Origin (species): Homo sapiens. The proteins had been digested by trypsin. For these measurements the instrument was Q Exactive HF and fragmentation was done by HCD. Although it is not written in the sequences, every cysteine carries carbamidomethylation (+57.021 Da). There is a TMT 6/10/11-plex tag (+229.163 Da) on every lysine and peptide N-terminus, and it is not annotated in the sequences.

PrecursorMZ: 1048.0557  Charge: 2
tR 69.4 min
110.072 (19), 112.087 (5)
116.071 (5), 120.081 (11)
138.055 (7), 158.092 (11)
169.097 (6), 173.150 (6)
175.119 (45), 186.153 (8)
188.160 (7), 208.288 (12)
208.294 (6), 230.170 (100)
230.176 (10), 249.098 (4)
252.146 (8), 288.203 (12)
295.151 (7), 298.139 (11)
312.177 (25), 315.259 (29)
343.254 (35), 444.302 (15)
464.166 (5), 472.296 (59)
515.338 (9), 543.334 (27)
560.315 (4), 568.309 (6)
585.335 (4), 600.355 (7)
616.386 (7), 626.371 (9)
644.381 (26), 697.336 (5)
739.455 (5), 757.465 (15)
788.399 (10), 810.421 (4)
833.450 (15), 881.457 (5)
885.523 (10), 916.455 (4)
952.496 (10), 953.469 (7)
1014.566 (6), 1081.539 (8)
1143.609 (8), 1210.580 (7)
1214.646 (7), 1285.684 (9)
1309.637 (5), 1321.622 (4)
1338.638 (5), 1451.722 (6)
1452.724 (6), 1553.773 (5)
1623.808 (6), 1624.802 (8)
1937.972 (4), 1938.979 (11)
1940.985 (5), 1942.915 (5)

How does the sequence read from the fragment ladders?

Precursor: m/z 1048.0557; charge: 2+; neutral mass: 2094.097 Da.

The y-ion series, read from the C-terminus, with a start of 19.018 (water plus a proton):
y1 175.119: +156.101 = R
y2 312.177: +137.058 = H
y? 697.336: +385.159 = a gap, not read here
y? 810.421: +113.085 = L/I
y? 881.457: +71.036 = A
y? 952.496: +71.039 = A
y? 1081.539: +129.043 = E
y? 1210.580: +129.041 = E
y? 1338.638: +128.058 = Q
y? 1451.722: +113.084 = L/I
y? 1623.808: +172.086 = a gap, perhaps A + T
Difference between MH+ and the last y ion: 471.30 = a gap, perhaps E + L/I, after taking off the terminal +229.16

b series, reading in from the N-terminus, initial value a proton (1.007):
b1 343.254: +342.247 = L/I with the terminal +229.16
b2 472.296: +129.042 = E
b3 543.334: +71.038 = A
b4 644.381: +101.047 = T
b5 757.465: +113.084 = L/I
b6 885.523: +128.058 = Q
b7 1014.566: +129.043 = E
b8 1143.609: +129.043 = E
b9 1214.646: +71.037 = A
b10 1285.684: +71.038 = A

These singly charged ions give only part of the sequence: LEATLQEEAAL[385.159 Da]HR. Any L could be I.

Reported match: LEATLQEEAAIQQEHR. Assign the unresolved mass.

QQE accounts for the 385.159 gap (calc. 385.160).
Calculated mass 2094.091 Da; observed 2094.097 Da.

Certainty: 0.99
Fragment assignments: y1 +R = 175.119, y2 +H = 312.177, y5 +QQE = 697.336, y6 +I = 810.421, y7 +A = 881.457, y8 +A = 952.496, y9 +E = 1081.539, y10 +E = 1210.580, y11 +Q = 1338.638, y12 +L = 1451.722, y14 +AT = 1623.808, b1 +L = 343.254, b2 +E = 472.296, b3 +A = 543.334, b4 +T = 644.381, b5 +L = 757.465, b6 +Q = 885.523, b7 +E = 1014.566, b8 +E = 1143.609, b9 +A = 1214.646, b10 +A = 1285.684, y1-NH3 = 158.092, y2-NH3 = 295.151, y11-NH3 = 1321.622, b4-H2O = 626.371, b5-H2O = 739.455, a1 = 315.259, a2 = 444.302, a3 = 515.338, a4 = 616.386, imm(H) = 110.072, imm(R-NH3) = 112.087, intact tag = 230.170, y12 iso1 = 1452.724, y14 iso1 = 1624.802
Probably co-isolated: IEGSGDQIDTYELSGGAR/2 at m/z 1049.02, with y6 = 560.315, b6 = 788.399, b7 = 916.455, y9 = 953.469, y12 = 1309.637